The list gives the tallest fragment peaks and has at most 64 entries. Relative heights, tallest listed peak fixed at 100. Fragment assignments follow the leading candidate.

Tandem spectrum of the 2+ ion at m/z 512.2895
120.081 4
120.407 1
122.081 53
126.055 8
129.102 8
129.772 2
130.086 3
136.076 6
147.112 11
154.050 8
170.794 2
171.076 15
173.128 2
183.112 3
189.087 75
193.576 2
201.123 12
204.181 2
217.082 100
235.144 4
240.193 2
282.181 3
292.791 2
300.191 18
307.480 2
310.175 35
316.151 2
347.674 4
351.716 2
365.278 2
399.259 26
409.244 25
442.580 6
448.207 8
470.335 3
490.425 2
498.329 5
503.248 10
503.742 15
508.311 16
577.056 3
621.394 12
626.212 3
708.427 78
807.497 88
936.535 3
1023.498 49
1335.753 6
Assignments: 217.082 is b2; 807.497 is y7; 708.427 is y6; 189.087 is a2; 310.175 is y2; 399.259 is internal VSIV; 409.244 is y3; 300.191 is internal VSI; 508.311 is y4; 621.394 is y5; 201.123 is internal SI; 147.112 is y1; 129.102 is y1-H2O; 136.076 is immonium Y; 936.535 is y8; 183.112 is internal SI-H2O; 130.086 is y1-NH3; 282.181 is internal VSI-H2O; 173.128 is internal SI-CO; 316.151 is b3
Peptide call: SEVSIVVYK - high
Mods: none
Formula: C47H78N10O15
Monoisotopic mass: 1022.5648 Da
Mass error: -0.4 ppm
Explained intensity: 70%
Observed mass: 1022.564 Da
Residues whose order the peaks leave open: none

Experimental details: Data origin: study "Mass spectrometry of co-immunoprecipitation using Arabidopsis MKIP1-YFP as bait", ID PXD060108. The sample was sourced from Arabidopsis thaliana. Protease for the digest: trypsin. Data were collected on Q Exactive. Fragment m/z values are singly charged equivalents where a charge could be assigned, and as recorded otherwise.